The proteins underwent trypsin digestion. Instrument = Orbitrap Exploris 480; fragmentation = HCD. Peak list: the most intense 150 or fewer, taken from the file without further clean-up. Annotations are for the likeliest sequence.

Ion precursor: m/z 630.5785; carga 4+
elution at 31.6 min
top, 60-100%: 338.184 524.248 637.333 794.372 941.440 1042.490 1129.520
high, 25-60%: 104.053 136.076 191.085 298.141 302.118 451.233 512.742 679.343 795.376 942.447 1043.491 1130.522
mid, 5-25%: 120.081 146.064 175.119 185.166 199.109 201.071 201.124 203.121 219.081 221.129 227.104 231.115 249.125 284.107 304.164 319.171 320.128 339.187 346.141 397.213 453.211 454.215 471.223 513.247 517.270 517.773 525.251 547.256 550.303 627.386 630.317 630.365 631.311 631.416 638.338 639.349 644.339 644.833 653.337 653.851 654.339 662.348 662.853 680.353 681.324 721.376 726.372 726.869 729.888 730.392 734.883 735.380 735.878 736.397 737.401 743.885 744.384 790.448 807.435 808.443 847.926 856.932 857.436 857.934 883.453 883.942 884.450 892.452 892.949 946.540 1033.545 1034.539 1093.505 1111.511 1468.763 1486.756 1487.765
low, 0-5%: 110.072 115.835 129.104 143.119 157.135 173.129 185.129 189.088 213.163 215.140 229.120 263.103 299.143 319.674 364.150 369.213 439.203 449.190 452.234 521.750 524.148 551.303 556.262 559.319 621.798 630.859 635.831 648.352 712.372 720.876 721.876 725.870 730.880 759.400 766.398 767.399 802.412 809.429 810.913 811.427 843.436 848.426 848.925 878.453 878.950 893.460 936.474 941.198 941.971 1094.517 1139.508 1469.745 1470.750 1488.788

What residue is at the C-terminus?
R, that is, arginine.

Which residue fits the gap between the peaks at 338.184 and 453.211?
The gap comes to 115.027. The residue that fits is aspartate (D), residue mass 115.027.

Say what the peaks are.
[(175.119, "y1 +R"), (338.184, "y2 +Y"), (453.211, "y3 +D"), (524.248, "y4 +A"), (637.333, "y5 +I"), (319.171, "y5++"), (736.397, "y6 +V"), (807.435, "y7 +A"), (936.474, "y8 +E"), (1033.545, "y9 +P"), (517.270, "y9++"), (735.380, "y19+++"), (229.120, "b2 +EV"), (681.324, "b6"), (809.429, "b7 +K"), (662.348, "b12++"), (1486.756, "b13 +Y"), (743.885, "b13++"), (856.932, "b15++ +PE"), (892.452, "b16++ +A"), (298.141, "b3-H2O"), (653.337, "b12-H2O++"), (1468.763, "b13-H2O"), (1469.745, "b13-NH3"), (734.883, "b13-H2O++"), (847.926, "b15-H2O++"), (883.453, "b16-H2O++"), (883.942, "b16-NH3++"), (201.124, "a2"), (157.135, "internal IA-CO"), (185.129, "internal IA"), (185.166, "internal VI-CO"), (199.109, "internal PE-CO"), (213.163, "internal VI"), (215.140, "internal TL"), (227.104, "internal PE"), (397.213, "internal PEAV"), (110.072, "immonium H"), (136.076, "immonium Y"), (299.143, "b3-H2O M+1"), (319.674, "y5++ M+1"), (339.187, "y2 M+1"), (454.215, "y3 M+1"), (517.773, "y9++ M+1"), (525.251, "y4 M+1"), (638.338, "y5 M+1"), (662.853, "b12++ M+1"), (737.401, "y6 M+1"), (744.384, "b13++ M+1"), (808.443, "y7 M+1"), (848.426, "b15-H2O++ M+1"), (848.925, "b15-H2O++ M+2"), (857.436, "b15++ M+1"), (857.934, "b15++ M+2"), (884.450, "b16-NH3++ M+1"), (892.949, "b16++ M+1"), (1034.539, "y9 M+1"), (1470.750, "b13-NH3 M+1"), (1487.765, "b13 M+1")]

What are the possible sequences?
EVSDHLKVTLNSYPEAVIADYR
Posterior probability: 0.99
Close rivals: n/a
Another precursor seems to contribute: MSTFDEVFER [z=2] - b2 219.081, y2 304.164, b3 320.128, y3 451.233, y4 550.303, y5 679.343, y6 794.372, y7 941.440, y8 1042.490, y9 1129.520